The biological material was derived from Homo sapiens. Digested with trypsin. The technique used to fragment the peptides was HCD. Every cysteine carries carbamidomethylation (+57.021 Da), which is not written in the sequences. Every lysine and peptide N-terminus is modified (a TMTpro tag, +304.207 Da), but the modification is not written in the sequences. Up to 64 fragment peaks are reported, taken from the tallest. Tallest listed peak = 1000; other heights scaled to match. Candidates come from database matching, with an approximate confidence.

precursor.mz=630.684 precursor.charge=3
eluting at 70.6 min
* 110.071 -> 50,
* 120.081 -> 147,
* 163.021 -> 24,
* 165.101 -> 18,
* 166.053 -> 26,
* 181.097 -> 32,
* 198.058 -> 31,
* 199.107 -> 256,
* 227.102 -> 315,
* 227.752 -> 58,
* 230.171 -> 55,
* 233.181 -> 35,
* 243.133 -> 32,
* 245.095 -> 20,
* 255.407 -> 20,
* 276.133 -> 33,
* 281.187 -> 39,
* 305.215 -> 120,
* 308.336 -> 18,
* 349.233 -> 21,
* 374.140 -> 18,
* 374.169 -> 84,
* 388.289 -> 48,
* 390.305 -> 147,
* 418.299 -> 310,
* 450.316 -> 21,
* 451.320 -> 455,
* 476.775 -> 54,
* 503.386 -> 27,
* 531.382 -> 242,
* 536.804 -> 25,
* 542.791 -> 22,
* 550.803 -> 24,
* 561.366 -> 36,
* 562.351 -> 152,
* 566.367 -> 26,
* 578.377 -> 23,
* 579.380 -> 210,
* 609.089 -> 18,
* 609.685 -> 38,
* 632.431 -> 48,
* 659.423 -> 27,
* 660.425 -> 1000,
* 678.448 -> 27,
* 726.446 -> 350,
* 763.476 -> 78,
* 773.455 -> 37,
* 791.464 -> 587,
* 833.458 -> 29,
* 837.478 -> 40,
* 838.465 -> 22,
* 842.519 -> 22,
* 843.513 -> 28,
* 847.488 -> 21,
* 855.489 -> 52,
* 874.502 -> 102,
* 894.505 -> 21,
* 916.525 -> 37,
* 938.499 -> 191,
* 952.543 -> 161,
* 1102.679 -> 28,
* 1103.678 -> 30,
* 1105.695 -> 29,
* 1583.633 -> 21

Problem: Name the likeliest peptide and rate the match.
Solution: IIEMM[Oxidation]PEFQK (prob. 0.99)

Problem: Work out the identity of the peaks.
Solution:
  120.08 immonium F
  199.11 PE-CO internal
  227.10 PE internal
  243.13 IE internal
  245.10 M[Oxidation]P internal
  276.13 FQ internal
  305.22 cleaved tag
  374.14 M[Oxidation]PE internal
  374.17 PEF internal
  390.31 a1
  418.30 b1
  451.32 y1
  476.78 y5 2+
  503.39 a2
  531.38 b2
  561.37 y2-H2O
  562.35 y2-NH3
  579.38 y2
  632.43 a3
  660.43 b3
  726.45 y3
  763.48 a4
  773.46 b4-H2O
  791.46 b4
  837.48 y4-H2O
  838.47 y4-NH3
  855.49 y4
  874.50 b5-CH4SO
  938.50 b5
  952.54 y5

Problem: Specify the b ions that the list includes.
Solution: b1, b2, b3, b4 and b5.